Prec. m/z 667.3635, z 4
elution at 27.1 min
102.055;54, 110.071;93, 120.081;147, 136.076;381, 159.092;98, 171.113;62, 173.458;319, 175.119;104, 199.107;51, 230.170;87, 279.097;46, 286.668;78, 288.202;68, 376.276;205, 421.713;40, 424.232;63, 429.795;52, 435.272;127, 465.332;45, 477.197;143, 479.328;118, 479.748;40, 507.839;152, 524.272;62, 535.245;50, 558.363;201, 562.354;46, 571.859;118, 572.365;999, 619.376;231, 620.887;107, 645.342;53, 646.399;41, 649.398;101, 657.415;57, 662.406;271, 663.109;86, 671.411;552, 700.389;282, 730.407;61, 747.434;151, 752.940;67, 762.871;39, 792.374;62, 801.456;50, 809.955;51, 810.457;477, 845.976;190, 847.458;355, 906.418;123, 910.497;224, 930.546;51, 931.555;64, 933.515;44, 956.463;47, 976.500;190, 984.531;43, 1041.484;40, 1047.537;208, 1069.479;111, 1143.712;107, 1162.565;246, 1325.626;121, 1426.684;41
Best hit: [+229.1629]-LK[+229.1629]GTVGEPTYDAEFQHFLR [99%]
Mods: a TMT 6/10/11-plex tag on the N-terminus and a TMT 6/10/11-plex tag on K2
Elemental formula: C117[13C]8H190N28[15N]2O34
Calculated mass: 2665.4270 Da
Precursor mass error: -0.8 ppm
Share of listed intensity explained: 72%
Protein: Cytoplasmic dynein 1 heavy chain 1 (DYNC1H1, Q14204)
Taxon: Homo sapiens
Neutral mass: 2665.425 Da
Stretches of unproven order: L1-T4
Identified fragments: 175.119 [y1], 288.202 [y2], 435.272 [y3], 286.668 [y4 2+], 700.389 [y5], 847.458 [y6], 424.232 [y6 2+], 976.500 [y7], 1047.537 [y8], 524.272 [y8 2+], 1162.565 [y9], 1325.626 [y10], 1426.684 [y11], 429.795 [b4 2+], 479.328 [b5 2+], 507.839 [b6 2+], 1143.712 [b7], 572.365 [b7 2+], 620.887 [b8 2+], 671.411 [b9 2+], 752.940 [b10 2+], 810.457 [b11 2+], 845.976 [b12 2+], 910.497 [b13 2+], 479.748 [y7-H2O 2+], 662.406 [b9-H2O 2+], 801.456 [b11-H2O 2+], 663.109 [p-NH3 4+], 171.113 [int. PT-CO], 199.107 [int. PT], 279.097 [int. YD], 477.197 [int. PTYD], 102.055 [imm. E], 110.071 [imm. H], 120.081 [imm. F], 136.076 [imm. Y], 230.170 [whole tag]
Probable second peptide in the scan: [+229.1629]-ETQGM[+15.9949]NYWQGWK[+229.1629] [z=3] - 376.276 [y1], 562.354 [y2], 619.376 [y3], 645.342 [b4], 747.434 [y4], 792.374 [b5], 906.418 [b6], 933.515 [y5], 1069.479 [b7]

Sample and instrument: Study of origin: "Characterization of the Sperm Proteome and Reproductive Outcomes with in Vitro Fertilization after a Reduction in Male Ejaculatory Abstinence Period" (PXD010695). The sample was prepared from Homo sapiens. The sample: material: sperm from semen; clinical group: normal. Digestion of the proteins employed trypsin. The instrument was Orbitrap Fusion, and the fragmentation method was HCD.